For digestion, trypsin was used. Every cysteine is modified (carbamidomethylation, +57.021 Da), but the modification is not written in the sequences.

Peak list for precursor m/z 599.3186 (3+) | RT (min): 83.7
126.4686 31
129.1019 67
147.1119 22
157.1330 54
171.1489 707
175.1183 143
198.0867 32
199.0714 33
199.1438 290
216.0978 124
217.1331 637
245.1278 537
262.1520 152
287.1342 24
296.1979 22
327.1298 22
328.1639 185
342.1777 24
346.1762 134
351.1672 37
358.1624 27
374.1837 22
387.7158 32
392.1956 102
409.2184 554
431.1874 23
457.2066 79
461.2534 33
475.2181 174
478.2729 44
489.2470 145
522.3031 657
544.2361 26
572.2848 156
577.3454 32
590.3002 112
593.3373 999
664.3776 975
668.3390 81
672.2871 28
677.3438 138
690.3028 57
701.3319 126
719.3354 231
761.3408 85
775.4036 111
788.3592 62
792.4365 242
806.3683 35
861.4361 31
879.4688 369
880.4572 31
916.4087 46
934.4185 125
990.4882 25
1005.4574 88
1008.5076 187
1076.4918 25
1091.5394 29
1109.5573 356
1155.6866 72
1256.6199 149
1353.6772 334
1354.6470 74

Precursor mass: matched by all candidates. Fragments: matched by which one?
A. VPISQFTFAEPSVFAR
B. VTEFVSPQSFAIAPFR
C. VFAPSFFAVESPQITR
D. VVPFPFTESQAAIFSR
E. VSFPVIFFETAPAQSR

D.

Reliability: very high, 99%
Peak identities: 171.1489 -> a2 | 175.1183 -> y1 | 198.0867 -> int(SQ-H2O) | 199.1438 -> b2 | 216.0978 -> int(SQ) | 245.1278 -> y2-NH3 | 262.1520 -> y2 | 287.1342 -> int(SQA) | 296.1979 -> b3 | 328.1639 -> int(PFT-H2O) | 346.1762 -> int(PFT) | 387.7158 -> y7-H2O++ | 392.1956 -> y3-NH3 | 409.2184 -> y3 | 475.2181 -> int(PFTE) | 489.2470 -> int(PFPF) | 522.3031 -> y4 | 590.3002 -> int(PFPFT) | 593.3373 -> y5 | 664.3776 -> y6 | 668.3390 -> y12-H2O++ | 677.3438 -> y12++ | 719.3354 -> int(PFPFTE) | 775.4036 -> y7-NH3 | 792.4365 -> y7 | 879.4688 -> y8 | 1008.5076 -> y9 | 1091.5394 -> y10-H2O | 1109.5573 -> y10 | 1256.6199 -> y11 | 1353.6772 -> y12